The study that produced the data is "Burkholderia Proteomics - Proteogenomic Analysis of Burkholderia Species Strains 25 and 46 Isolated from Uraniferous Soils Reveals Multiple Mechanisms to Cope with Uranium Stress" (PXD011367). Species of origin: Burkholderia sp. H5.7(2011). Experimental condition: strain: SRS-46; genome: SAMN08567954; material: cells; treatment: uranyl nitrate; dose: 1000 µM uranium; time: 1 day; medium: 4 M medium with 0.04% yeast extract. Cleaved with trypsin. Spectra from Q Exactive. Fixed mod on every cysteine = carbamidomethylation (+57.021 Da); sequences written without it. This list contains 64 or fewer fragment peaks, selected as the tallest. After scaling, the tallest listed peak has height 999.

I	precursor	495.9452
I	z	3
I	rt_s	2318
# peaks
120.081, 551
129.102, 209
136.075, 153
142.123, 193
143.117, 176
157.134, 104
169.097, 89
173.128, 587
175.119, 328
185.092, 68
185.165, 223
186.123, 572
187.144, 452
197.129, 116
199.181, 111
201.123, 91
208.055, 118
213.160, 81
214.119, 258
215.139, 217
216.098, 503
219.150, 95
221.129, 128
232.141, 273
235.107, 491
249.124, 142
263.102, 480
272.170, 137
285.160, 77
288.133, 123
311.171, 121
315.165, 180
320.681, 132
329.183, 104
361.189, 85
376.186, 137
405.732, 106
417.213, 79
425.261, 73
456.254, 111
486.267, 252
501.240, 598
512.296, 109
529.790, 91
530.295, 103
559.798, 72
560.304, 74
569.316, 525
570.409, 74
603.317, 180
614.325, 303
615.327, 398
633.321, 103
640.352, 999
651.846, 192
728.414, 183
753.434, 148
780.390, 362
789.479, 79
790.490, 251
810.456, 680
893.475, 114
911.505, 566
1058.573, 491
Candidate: ITNVFTGIAGSHIR
Estimated confidence: 0.99
Other contenders: none
Chemical formula: C66H108N20O19
Calculated mass: 1484.8100 Da
Precursor error: +2.6 ppm
Backbone bonds with an ion: 11 of 13
Observed mass: 1484.814 Da
Peak annotations: y1 175.119, y3 425.261, y4 512.296, y5 569.316, y5^2 285.160, y6 640.352, y6^2 320.681, y7 753.434, y8 810.456, y8^2 405.732, y9 911.505, y9^2 456.254, y10 1058.573, y10^2 529.790, b2 215.139, b3 329.183, b2-18 197.129, b3-18 311.171, a2 187.144, int AGS 216.098, int TNV 315.165, int NVF 361.189, imm F 120.081, y10^2 13C 530.295